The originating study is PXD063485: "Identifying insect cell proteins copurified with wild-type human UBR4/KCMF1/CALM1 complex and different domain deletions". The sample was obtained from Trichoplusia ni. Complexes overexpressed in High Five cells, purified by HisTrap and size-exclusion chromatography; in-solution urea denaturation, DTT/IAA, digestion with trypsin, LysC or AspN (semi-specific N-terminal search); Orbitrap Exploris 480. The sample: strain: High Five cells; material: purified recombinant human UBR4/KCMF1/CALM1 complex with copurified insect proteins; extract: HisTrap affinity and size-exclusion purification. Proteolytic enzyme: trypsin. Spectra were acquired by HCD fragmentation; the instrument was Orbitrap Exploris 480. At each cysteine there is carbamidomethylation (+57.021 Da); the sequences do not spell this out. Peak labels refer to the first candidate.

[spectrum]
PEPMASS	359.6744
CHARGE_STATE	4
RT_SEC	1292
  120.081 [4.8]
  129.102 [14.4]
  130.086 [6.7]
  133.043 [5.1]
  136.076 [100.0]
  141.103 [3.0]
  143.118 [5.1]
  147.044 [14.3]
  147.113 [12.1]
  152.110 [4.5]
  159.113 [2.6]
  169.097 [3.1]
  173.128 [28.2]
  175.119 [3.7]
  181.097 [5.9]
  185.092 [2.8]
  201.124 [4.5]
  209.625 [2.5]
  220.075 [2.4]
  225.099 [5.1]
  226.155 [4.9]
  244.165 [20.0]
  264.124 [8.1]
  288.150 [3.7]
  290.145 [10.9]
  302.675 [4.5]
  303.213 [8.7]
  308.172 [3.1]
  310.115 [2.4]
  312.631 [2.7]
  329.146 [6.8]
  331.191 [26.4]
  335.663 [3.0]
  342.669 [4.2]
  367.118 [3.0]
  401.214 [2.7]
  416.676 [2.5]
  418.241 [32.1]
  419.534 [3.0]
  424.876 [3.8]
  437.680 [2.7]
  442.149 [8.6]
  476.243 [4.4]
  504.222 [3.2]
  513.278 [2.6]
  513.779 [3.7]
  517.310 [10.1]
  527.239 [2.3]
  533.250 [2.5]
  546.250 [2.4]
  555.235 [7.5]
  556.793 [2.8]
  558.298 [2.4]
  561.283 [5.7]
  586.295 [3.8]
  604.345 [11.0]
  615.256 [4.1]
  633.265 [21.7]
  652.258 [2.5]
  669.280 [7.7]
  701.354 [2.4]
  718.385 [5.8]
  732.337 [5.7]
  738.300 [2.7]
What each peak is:
129.102	y1-H2O+
130.086	y1-NH3+
133.043	C(cam) immonium
136.076	Y immonium
147.113	y1+
152.110	y2++
209.625	y3++
225.099	int. SH
302.675	y5++
303.213	y2+
308.172	int. HGI
401.214	y3-NH3+
416.676	b7++
418.241	y3+
424.876	y11+++
442.149	int. CSHG
513.278	y9++
517.310	y4+
556.793	y10++
604.345	y5+
701.354	y6-NH3+
718.385	y6+
Match: YCSHGINSVDRK
Confidence: 0.99
Chemical formula: C59H94N20O20S
Calculated monoisotopic mass: 1434.6674 Da
Explained intensity: 49%
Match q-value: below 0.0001
From protein: Lysosomal-trafficking regulator (LOC113497450, A0A7E5VWT8)
Position in protein: 705-716
Observed mass: 1434.668 Da